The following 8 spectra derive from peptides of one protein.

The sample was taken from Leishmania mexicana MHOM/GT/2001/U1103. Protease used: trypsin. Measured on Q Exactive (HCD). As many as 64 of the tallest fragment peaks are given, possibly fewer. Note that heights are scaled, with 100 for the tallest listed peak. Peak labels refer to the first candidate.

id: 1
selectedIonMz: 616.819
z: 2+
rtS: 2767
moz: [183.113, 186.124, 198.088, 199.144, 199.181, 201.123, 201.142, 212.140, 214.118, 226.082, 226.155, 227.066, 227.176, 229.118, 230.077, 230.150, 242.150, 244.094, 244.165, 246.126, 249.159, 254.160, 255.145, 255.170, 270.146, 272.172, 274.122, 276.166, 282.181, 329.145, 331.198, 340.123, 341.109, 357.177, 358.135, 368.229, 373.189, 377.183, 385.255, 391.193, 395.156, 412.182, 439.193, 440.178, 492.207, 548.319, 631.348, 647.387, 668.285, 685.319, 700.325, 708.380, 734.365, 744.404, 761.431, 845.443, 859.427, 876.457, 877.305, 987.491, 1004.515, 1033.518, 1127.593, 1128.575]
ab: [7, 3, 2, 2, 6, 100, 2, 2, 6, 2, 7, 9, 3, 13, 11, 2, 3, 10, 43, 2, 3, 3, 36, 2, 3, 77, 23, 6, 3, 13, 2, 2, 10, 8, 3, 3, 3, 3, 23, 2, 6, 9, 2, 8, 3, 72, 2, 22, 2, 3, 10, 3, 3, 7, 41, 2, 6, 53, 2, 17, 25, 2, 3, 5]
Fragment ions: 201.123 is a2, 272.172 is y2, 548.319 is y4, 876.457 is y7, 761.431 is y6, 255.145 is y2-NH3, 1004.515 is y8, 385.255 is y3, 647.387 is y5, 987.491 is y8-NH3, 229.118 is b2, 329.145 is DNV internal, 230.077 is DN internal, 244.094 is QD internal, 357.177 is b3, 744.404 is y6-NH3, 859.427 is y7-NH3, 214.118 is NV internal, 685.319 is b6, 358.135 is QDN internal, 368.229 is y3-NH3, 492.207 is DNVY internal, 377.183 is NVY internal, 186.124 is NV-CO internal, 242.150 is LQ internal, 254.160 is y2-H2O, 668.285 is b6-NH3
Assignment: DLQDNVYIPR (99%)

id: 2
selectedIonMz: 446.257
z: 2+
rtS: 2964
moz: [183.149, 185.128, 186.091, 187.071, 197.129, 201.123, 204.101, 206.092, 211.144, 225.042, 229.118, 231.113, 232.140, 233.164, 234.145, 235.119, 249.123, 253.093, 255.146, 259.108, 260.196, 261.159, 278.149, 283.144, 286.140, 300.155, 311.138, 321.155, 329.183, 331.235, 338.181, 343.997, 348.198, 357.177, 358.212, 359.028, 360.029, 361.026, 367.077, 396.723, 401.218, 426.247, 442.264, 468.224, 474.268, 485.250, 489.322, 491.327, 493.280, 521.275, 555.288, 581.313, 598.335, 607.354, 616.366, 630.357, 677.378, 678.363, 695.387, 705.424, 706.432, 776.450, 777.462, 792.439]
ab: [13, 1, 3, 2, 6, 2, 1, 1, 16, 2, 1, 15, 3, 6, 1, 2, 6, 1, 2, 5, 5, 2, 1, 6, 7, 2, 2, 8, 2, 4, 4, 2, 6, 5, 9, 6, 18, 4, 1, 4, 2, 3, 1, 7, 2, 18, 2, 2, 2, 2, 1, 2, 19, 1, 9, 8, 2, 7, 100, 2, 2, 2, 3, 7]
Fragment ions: 695.387 is y5, 598.335 is y4, 485.250 is y3, 211.144 is PL internal, 183.149 is PL-CO internal, 358.212 is PLF internal, 321.155 is y2-NH3, 678.363 is y5-NH3, 468.224 is y3-NH3, 792.439 is y6, 197.129 is b2, 348.198 is y5^2+, 233.164 is LF-CO internal, 283.144 is FY-CO internal, 338.181 is y2, 396.723 is y6^2+, 261.159 is LF internal, 311.138 is FY internal, 581.313 is y4-NH3, 521.275 is PLFY internal
Assignment: VPPLFYR (99%)

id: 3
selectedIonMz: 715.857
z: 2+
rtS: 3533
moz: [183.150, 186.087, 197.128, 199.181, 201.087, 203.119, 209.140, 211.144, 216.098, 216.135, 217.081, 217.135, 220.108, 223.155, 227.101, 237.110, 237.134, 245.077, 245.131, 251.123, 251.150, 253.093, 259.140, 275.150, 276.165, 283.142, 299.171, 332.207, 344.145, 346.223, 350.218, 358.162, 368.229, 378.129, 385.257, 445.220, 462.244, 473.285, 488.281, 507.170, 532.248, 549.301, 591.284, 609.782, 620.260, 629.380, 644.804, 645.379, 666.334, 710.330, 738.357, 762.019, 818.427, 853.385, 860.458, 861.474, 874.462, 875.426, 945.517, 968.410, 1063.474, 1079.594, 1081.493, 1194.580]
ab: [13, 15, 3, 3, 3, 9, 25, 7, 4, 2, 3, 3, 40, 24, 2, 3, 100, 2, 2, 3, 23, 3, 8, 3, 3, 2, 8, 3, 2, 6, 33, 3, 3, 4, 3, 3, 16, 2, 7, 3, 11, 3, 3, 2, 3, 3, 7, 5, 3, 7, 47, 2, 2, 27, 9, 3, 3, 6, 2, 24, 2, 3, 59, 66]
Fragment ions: 237.134 is b2, 1194.580 is y9, 1081.493 is y8, 738.357 is y5, 350.218 is b3, 853.385 is y6, 209.140 is a2, 223.155 is HL-CO internal, 968.410 is y7, 251.150 is HL internal, 462.244 is y3, 532.248 is y8-H2O^2+, 259.140 is y2-NH3, 378.129 is DDF internal, 276.165 is y2, 445.220 is y3-NH3, 591.284 is y4, 507.170 is DDFE internal, 332.207 is b3-H2O, 1063.474 is y8-H2O, 344.145 is LDD internal
Assignment: VHLLDDFEWTR (99%)

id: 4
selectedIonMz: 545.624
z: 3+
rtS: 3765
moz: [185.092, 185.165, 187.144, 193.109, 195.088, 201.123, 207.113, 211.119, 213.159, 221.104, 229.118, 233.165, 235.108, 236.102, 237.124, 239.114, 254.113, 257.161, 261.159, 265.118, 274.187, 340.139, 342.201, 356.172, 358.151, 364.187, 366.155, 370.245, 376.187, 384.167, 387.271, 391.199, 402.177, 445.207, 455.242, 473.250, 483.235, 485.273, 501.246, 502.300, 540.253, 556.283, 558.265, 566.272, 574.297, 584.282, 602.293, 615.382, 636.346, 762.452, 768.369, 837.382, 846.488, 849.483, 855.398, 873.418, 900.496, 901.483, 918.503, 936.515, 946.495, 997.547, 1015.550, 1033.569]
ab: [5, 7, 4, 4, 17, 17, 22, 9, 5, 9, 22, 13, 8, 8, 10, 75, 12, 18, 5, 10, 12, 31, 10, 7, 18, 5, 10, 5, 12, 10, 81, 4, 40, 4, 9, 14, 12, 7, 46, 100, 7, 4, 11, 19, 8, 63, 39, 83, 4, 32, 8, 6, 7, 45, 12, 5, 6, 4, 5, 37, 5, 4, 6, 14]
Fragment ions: 502.300 is y4, 615.382 is y5, 387.271 is y3, 239.114 is b2, 584.282 is b5-H2O, 501.246 is b4, 849.483 is y7, 402.177 is b3, 602.293 is b5, 936.515 is y8, 762.452 is y6, 229.118 is ID internal, 207.113 is SF-CO internal, 257.161 is y2-NH3, 201.123 is VT internal, 1033.569 is y9, 473.250 is a4, 233.165 is FI-CO internal, 274.187 is y2, 855.398 is b8-H2O, 376.187 is FID internal, 483.235 is b4-H2O, 237.124 is TY-CO internal, 342.201 is IDL internal, 384.167 is b3-H2O, 265.118 is TY internal, 211.119 is a2, 221.104 is b2-H2O, 768.369 is b7-H2O, 574.297 is a5, 235.108 is SF internal, 185.165 is LV-CO internal, 485.273 is y4-NH3, 1015.550 is y9-H2O, 370.245 is y3-NH3, 873.418 is b8, 261.159 is FI internal, 185.092 is PS internal, 364.187 is TYV internal, 213.159 is LV internal, 918.503 is y8-H2O
Assignment: HTYVTPSSFIDLVR (99%)

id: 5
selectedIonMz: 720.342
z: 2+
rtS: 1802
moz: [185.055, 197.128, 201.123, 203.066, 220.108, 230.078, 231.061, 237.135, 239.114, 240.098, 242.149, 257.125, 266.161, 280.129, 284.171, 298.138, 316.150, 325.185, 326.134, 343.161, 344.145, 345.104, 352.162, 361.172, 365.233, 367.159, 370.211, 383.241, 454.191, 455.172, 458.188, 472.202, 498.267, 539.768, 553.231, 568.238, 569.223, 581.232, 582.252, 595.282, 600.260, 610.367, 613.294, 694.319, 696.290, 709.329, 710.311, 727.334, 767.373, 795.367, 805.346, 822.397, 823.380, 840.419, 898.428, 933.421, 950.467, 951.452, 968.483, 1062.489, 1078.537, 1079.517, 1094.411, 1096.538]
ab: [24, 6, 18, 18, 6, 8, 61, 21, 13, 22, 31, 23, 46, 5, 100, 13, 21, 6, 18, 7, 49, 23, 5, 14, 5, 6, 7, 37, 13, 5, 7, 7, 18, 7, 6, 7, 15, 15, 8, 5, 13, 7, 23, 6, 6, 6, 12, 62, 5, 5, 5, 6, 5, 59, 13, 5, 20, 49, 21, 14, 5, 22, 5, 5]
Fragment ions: 284.171 is y2, 727.334 is y6, 231.061 is b2, 840.419 is y7, 951.452 is y8-NH3, 344.145 is b3, 266.161 is y2-H2O, 383.241 is y3, 242.149 is LQ internal, 345.104 is NDD internal, 257.125 is QQ internal, 613.294 is y5, 1079.517 is y9-NH3, 316.150 is a3, 237.135 is VH internal, 968.483 is y8, 950.467 is y8-H2O, 498.267 is y4, 326.134 is b3-H2O, 203.066 is a2, 454.191 is b4-H2O, 600.260 is b5, 710.311 is y6-NH3, 230.078 is ND internal, 582.252 is b5-H2O, 472.202 is b4, 458.188 is INDD internal, 370.211 is LQQ internal, 539.768 is y9-H2O^2+, 343.161 is IND internal, 709.329 is y6-H2O, 595.282 is y5-H2O, 455.172 is b4-NH3, 1096.538 is y9, 352.162 is DVH internal
Assignment: DDLQQINDDVHK (99%)

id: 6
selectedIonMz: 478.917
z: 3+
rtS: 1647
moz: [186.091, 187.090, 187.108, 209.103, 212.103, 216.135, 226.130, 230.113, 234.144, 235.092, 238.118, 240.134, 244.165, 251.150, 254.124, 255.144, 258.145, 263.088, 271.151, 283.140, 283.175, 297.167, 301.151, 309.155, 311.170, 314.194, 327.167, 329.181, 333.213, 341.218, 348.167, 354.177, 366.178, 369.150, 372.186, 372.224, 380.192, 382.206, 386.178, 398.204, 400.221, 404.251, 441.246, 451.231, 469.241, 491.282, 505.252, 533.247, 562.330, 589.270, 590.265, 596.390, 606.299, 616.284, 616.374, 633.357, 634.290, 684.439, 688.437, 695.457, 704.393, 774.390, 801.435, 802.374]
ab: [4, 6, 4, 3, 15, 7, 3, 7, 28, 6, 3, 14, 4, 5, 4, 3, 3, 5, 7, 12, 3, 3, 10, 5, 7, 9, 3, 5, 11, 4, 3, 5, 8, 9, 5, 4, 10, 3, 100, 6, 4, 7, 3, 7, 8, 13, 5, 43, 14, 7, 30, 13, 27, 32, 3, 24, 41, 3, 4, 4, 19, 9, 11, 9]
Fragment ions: 386.178 is b3, 533.247 is b4, 634.290 is b5, 616.284 is b5-H2O, 234.144 is y2, 606.299 is a5, 633.357 is y7, 704.393 is y8, 212.103 is AAS-H2O internal, 240.134 is PAA internal, 491.282 is y5, 333.213 is y3, 301.151 is AAAS internal, 802.374 is b7, 774.390 is a7, 369.150 is b3-NH3, 469.241 is PAAASA internal, 366.178 is b6^2+, 404.251 is y4, 216.135 is y2-H2O, 271.151 is b2, 230.113 is AAS internal, 311.170 is PAAA internal, 398.204 is PAAAS internal, 329.181 is ASAV internal, 505.252 is a4, 187.108 is VS internal, 254.124 is b2-NH3, 258.145 is SAV internal
Assignment: RNDFTPAAASAVSK (99%)

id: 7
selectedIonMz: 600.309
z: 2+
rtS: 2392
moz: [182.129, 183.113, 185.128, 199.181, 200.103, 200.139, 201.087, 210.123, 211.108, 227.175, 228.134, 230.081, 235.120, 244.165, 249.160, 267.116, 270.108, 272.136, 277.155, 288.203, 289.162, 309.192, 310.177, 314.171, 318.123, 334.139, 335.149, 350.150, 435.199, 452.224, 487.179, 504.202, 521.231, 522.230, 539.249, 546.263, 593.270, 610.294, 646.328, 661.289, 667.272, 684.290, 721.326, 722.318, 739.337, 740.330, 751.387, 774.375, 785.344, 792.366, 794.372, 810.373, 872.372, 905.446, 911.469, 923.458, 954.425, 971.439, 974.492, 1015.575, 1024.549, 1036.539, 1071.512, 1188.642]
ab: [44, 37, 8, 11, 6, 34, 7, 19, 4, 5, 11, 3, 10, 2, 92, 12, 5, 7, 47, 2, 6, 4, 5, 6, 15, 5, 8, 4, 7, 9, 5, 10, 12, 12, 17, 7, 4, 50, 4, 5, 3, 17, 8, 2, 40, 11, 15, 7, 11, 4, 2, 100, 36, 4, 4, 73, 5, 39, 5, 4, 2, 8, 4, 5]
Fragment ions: 810.373 is y8, 249.160 is a2, 923.458 is y9, 610.294 is y6, 277.155 is b2, 739.337 is y7, 522.230 is y5-NH3, 199.181 is LI-CO internal, 452.224 is y4, 721.326 is y7-H2O, 185.128 is IA internal, 1036.539 is y10, 272.136 is y3-NH3, 435.199 is y4-NH3, 201.087 is AE internal, 289.162 is y3, 314.171 is IAE internal, 227.175 is LI internal, 792.366 is y8-H2O, 593.270 is y6-NH3, 905.446 is y9-H2O
Assignment: YLIAEASYGGR (99%)

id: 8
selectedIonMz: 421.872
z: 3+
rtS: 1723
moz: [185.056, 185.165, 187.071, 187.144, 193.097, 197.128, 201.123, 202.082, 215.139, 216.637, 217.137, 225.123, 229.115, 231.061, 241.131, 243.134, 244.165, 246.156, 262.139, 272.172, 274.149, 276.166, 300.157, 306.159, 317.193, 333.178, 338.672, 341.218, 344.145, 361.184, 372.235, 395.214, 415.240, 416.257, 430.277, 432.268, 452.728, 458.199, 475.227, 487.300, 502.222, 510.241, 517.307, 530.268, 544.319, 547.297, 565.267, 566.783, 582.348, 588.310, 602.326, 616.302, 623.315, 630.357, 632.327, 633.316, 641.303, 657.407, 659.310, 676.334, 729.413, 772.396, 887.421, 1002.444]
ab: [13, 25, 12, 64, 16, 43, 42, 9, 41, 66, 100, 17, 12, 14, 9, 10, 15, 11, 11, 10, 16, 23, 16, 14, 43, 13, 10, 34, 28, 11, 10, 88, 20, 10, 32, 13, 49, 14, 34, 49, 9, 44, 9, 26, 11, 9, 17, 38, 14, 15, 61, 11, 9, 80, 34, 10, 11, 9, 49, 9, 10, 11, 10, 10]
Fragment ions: 217.137 is a2, 395.214 is y6^2+, 216.637 is y3^2+, 659.310 is y5-NH3, 452.728 is y7^2+, 510.241 is y8^2+, 566.783 is y9^2+, 344.145 is LDD internal, 530.268 is y4-NH3, 415.240 is y3-NH3, 274.149 is y4^2+, 432.268 is y3, 772.396 is y6-NH3, 887.421 is y7-NH3, 1002.444 is y8-NH3, 338.672 is y5^2+, 502.222 is EDTR internal, 676.334 is y5, 547.297 is y4
Assignment: MLDDIEDTRR (99%)
Probably co-isolated: ELDGLAAR, 2+, precursor 422.73. Ions: 243.134 is b2, 246.156 is y2, 317.193 is y3, 430.277 is y4, 487.300 is y5, 602.326 is y6

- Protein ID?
  Dynein heavy chain (LMXM_23_1310, E9AWF1).